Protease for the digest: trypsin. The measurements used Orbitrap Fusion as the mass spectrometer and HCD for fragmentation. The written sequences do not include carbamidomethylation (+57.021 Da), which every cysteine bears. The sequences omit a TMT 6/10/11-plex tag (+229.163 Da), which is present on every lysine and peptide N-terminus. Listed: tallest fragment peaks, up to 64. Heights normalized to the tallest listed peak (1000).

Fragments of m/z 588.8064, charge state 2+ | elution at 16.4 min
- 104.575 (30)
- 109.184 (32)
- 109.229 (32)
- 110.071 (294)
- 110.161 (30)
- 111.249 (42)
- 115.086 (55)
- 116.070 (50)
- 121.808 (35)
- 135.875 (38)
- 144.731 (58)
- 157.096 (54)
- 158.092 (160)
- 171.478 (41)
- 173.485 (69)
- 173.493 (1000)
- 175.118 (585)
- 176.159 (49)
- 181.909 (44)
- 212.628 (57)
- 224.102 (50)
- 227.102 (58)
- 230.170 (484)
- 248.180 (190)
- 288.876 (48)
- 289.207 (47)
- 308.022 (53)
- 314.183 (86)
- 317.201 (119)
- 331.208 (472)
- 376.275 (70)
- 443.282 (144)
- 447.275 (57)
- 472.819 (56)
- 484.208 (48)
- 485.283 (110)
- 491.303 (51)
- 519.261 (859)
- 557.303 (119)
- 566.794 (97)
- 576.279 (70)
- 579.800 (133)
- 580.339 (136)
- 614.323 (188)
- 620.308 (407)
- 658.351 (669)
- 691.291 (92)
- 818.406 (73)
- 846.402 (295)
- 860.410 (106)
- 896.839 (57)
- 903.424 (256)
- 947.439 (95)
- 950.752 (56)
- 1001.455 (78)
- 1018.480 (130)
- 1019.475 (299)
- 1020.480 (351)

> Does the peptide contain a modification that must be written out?
None to report.

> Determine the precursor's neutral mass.
It comes to 1175.598 Da, via (m/z − 1.00728) × 2.

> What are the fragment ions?
157.10 int. GV, 158.09 y1-NH3, 175.12 y1, 227.10 int. PE, 230.17 intact tag, 289.21 a1, 314.18 y3-NH3, 317.20 b1, 331.21 y3, 519.26 b3, 557.30 y5, 579.80 p-H2O++, 620.31 b4, 658.35 y6, 818.41 a6, 846.40 b6, 860.41 y8, 903.42 b7

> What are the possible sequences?
SSDTPEGVR
ID confidence: 0.99

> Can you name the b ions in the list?
b1, b3, b4, b6 and b7.

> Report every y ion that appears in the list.
y1, y3, y5, y6 and y8.

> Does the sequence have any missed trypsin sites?
Missed cleavages: none.